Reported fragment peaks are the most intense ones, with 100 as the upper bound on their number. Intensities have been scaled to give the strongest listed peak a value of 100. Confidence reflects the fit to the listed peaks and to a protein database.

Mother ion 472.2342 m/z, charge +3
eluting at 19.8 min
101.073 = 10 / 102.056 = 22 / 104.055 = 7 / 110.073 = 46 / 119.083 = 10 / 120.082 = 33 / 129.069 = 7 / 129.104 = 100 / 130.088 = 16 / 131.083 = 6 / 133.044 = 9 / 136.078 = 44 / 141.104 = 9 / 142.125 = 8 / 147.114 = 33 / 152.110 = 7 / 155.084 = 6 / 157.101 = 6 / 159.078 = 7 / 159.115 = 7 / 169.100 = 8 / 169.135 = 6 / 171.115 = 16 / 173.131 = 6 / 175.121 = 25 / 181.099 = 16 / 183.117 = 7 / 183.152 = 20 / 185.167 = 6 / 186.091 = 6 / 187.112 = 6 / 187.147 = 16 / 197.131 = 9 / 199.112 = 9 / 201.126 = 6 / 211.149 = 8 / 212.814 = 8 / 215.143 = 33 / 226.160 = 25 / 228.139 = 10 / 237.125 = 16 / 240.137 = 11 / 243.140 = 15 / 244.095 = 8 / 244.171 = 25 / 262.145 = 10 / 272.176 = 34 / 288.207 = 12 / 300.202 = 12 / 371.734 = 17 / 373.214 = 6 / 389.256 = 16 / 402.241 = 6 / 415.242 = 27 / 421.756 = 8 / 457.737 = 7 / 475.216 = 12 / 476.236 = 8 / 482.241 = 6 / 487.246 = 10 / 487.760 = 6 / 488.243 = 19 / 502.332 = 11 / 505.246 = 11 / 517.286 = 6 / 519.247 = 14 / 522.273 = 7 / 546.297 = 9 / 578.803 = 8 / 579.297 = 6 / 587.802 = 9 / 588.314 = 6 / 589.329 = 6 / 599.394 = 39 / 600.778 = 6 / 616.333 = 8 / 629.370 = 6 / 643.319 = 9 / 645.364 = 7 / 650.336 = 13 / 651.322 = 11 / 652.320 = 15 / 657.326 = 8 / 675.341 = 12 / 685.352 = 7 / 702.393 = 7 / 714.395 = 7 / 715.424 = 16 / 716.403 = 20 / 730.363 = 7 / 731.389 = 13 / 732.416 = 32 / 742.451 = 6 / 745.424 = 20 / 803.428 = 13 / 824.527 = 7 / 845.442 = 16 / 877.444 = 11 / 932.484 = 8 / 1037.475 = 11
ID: LTYC(cam)FNKPEDK [very strong, 99%]
PTMs: carbamidomethylation on C4
Calculated mass: 1413.6599 Da
Precursor error: +14.8 ppm
Bond coverage: 8 of 10
Precursor neutral mass: 1413.681 Da
Peak labels: 129.104 is y1-H2O+ | 136.078 is imm Y | 147.114 is y1+ | 215.143 is b2+ | 120.082 is imm F | 102.056 is imm E | 488.243 is y4+ | 130.088 is y1-NH3+ | 187.147 is a2+ | 519.247 is y8++ | 877.444 is y7+ | 1037.475 is y8+ | 262.145 is y2+ | 197.131 is b2-H2O+ | 133.044 is imm C(cam) | 616.333 is y5+ | 730.363 is y6+ | 600.778 is y9++

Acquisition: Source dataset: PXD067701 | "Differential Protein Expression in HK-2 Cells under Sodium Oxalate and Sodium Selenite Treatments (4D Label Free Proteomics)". Source species: Homo sapiens. Urea lysis, FASP trypsin digestion; nanoLC (EASY nLC 1200, 30 cm C18, 150 min gradient) on Q Exactive HF-X, data-dependent acquisition, HCD top 60. The sample: strain: HK-2; material: cells; treatment: sodium oxalate. The digesting enzyme was trypsin. Fragmented by HCD.